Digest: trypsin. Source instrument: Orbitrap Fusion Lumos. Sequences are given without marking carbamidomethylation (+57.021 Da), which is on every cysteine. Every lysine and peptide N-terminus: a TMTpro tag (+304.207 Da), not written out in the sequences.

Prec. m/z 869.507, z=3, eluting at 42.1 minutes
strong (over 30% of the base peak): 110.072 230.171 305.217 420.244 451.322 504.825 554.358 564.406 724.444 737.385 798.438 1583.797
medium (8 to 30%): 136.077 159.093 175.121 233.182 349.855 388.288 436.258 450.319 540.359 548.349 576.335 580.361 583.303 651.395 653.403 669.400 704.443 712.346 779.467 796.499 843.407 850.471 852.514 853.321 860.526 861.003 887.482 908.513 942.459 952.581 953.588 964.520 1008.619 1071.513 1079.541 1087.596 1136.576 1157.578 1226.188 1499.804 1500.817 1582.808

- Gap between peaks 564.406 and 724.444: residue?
  Peak-to-peak difference 160.038; matches cysteine (C) with carbamidomethylation, residue mass 160.031.

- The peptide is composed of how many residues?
  The peptide is 15 residues long.

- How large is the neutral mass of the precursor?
  The calculation (m/z − 1.00728) × 3 returns 2605.499 Da.

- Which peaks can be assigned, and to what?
  136.077 (Y immonium), 305.217 (cleaved tag), 420.244 (b1), 451.322 (y1), 504.825 (b4^2), 548.349 (a3), 554.358 (b5^2), 564.406 (y2), 576.335 (b3), 653.403 (b7^2), 724.444 (y3), 860.526 (b11^2), 887.482 (y4), 1008.619 (b4), 1087.596 (y6), 1499.804 (y10), 1500.817 (y10+i)

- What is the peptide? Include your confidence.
  DGVKVPTTLAEYCIK, probability 0.99

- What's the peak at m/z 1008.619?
  The peak at m/z 1008.619 is the ion b4, which here means the first 4 residues (DGVK), charge 1+.

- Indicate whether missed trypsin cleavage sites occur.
  Yes: after K4 (1 in all).

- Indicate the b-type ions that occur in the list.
  b1, b3, b4, b5, b7 and b11.